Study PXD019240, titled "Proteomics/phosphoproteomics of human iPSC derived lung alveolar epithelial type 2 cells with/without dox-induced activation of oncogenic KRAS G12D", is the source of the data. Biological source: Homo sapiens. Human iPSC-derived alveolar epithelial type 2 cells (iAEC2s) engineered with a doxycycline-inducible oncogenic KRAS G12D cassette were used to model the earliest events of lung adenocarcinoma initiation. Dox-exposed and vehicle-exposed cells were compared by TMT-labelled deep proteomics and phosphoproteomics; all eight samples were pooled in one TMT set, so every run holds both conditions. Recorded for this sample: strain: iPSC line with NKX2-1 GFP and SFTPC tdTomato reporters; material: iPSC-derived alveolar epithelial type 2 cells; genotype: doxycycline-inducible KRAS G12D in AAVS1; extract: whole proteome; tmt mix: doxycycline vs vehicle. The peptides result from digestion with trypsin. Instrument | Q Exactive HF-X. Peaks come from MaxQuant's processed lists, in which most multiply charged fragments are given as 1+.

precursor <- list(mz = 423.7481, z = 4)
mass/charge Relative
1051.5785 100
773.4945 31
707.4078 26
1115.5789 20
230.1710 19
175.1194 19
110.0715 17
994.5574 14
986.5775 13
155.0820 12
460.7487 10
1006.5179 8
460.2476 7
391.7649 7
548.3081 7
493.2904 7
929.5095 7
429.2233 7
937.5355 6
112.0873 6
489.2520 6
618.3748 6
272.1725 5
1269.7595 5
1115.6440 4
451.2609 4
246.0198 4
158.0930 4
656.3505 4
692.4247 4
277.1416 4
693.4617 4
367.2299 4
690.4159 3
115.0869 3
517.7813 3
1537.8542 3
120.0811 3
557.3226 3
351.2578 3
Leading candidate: (tmt)-K(tmt)ADPDAAHRPR
Reliability: good, 90%
Other candidates: none
Calculated mass: 1690.9633 Da
Precursor mass error: +0.0 ppm
Matched intensity: 36%
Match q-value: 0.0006
From protein: RNA demethylase ALKBH5 (ALKBH5, Q6P6C2)
Residues: 328-338
Protein's organism: Homo sapiens
Neutral mass: 1690.963 Da
Residues whose order the peaks leave open: A2-D3, P4-D5, A6-R9
Annotation:
175.1194,y1
272.1725,y2
707.4078,y6
460.2476,y8^2
277.1416,y10^4
773.4945,b3
493.2904,b5^2
158.0930,y1-NH3
548.3081,y4-NH3
110.0715,Imm-H
112.0873,Imm-R-NH3
230.1710,tag ion